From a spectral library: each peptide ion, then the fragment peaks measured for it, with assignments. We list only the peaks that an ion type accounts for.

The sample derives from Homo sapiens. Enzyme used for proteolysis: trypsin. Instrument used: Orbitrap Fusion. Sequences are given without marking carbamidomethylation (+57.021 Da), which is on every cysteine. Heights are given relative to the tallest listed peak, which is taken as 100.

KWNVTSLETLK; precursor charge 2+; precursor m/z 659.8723
1190.643, 100 (y10); 1172.632, 19 (b10); 1154.619, 6 (b10-18); 1059.549, 11 (b9)
1041.540, 7 (b9-18); 1004.564, 91 (y9); 987.543, 5 (y9-17); 958.499, 15 (b8)
890.520, 34 (y8); 829.458, 6 (b7); 791.452, 79 (y7); 690.404, 22 (y6)
651.362, 65 (parent-17^2); 650.869, 29 (parent-18^2); 629.342, 5 (b5); 603.371, 6 (y5)
587.314, 6 (y10-17^2); 528.294, 12 (b4); 511.268, 9 (b4-17); 500.300, 7 (a4)
490.288, 8 (y4); 412.199, 8 (b3-17); 400.198, 5 (int(WNV)); 361.245, 11 (y3)
315.181, 6 (b2); 301.129, 5 (int(WN)); 298.155, 16 (b2-17); 260.197, 5 (y2)
Assignment confidence: near certain, 99%